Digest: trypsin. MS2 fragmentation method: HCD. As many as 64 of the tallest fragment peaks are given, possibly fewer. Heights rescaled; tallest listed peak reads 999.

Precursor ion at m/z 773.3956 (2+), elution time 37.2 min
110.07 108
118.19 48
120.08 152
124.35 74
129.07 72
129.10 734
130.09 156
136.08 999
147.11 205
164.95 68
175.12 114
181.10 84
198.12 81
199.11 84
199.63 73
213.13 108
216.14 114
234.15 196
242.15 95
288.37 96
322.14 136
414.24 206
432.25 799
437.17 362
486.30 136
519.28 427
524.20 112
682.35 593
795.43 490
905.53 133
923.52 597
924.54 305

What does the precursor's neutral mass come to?
In daltons, 1544.777, from (m/z − 1.00728) × 2.

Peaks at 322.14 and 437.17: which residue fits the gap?
Observed 115.03, residue mass 115.03, matched to aspartate (D).

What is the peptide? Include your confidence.
TGYDSVKLYSPTSK
Certainty: 99%
Runners-up: none

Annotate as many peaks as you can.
[(136.08, "Imm-Y"), (432.25, "y4+"), (129.10, "y1-H2O+"), (923.52, "y8+"), (682.35, "y6+"), (795.43, "y7+"), (519.28, "y5+"), (437.17, "b4+"), (414.24, "y4-H2O+"), (147.11, "y1+"), (234.15, "y2+"), (130.09, "y1-NH3+"), (322.14, "b3+"), (216.14, "y2-H2O+"), (524.20, "b5+"), (181.10, "int. PT-H2O"), (199.11, "int. PT")]

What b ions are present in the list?
b3, b4 and b5.

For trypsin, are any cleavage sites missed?
1 missed: after K7.

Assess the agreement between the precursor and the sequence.
The calculated m/z is 773.3934, so the error is +2.9 ppm.

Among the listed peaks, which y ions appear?
y1, y2, y4, y5, y6, y7 and y8.